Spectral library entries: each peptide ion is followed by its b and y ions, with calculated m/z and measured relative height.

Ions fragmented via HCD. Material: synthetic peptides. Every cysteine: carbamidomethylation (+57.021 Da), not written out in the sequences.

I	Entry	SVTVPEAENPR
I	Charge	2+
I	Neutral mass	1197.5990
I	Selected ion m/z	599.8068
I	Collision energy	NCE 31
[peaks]
175.119  19 = y1
187.108  17 = b2
272.172  11 = y2
288.155  22 = b3
386.215  5 = y3
387.224  5 = b4
406.698  24 = y7²⁺
456.233  3 = y8²⁺
515.257  2 = y4
586.294  11 = y5
715.337  4 = y6
812.390  100 = y7
813.399  48 = b8
911.458  5 = y8
1012.506  11 = y9

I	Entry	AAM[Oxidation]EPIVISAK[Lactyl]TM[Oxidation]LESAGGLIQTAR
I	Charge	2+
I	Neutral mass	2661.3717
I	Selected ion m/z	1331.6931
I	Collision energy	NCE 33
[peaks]
175.119  82 = y1
290.117  49 = b3
347.204  21 = y3
419.159  77 = b4
475.262  50 = y4
516.212  30 = b5
588.346  26 = y5
629.296  55 = b6
728.365  98 = b7
815.473  67 = y8
841.449  31 = b8
886.510  29 = y9
928.481  28 = b9
973.543  100 = y10
1102.585  42 = y11
1362.705  27 = y13
1463.752  28 = y14
1821.938  44 = y17
1935.022  24 = y18

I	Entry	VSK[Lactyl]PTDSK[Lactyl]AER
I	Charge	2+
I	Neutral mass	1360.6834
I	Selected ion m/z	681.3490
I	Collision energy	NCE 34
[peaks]
175.119  11 = y1
187.108  1 = b2
304.162  1 = y2
375.199  2 = y3
387.224  3 = b3
488.241  10 = y8²⁺
575.315  2 = y4
588.299  8 = y9²⁺
631.815  2 = y10²⁺
662.347  12 = y5
777.374  8 = y6
878.421  9 = y7
975.474  100 = y8
1175.590  3 = y9
1262.622  2 = y10